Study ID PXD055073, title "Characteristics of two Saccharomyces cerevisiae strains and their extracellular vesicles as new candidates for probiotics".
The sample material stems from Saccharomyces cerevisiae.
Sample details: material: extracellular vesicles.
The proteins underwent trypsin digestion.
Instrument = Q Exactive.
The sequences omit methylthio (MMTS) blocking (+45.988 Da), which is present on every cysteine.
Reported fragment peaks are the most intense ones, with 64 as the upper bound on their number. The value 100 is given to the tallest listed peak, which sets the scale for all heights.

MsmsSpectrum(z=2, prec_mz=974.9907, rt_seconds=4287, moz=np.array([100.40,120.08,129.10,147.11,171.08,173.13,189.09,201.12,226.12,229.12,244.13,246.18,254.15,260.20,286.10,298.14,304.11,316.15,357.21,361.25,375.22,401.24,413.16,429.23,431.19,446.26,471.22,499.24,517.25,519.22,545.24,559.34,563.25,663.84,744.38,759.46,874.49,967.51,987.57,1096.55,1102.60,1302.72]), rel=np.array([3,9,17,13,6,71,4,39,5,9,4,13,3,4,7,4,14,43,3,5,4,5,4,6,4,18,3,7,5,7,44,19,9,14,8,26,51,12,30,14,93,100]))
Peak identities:
147.11: y1+ +K
246.18: y2+ +V
375.22: y3+ +E
446.26: y4+ +A
559.34: y5+ +I
759.46: y7+ +SI
874.49: y8+ +D
987.57: y9+ +L
1102.60: y10+ +D
129.10: y1-H2O+
357.21: y3-H2O+
429.23: y4-NH3+
316.15: LDS internal
Shortlist:
  M[Oxidation]DNSRNLDLDSIIAEVK | near certain
PTMs: oxidation on M1
Calculated monoisotopic mass: 1947.9572 Da
Mass error: +5.0 ppm
Intensity explained: 44%
Bonds covered: 9 of 16
Observed mass: 1947.967 Da
Residues the ladder does not order: M1-L7, S11-I12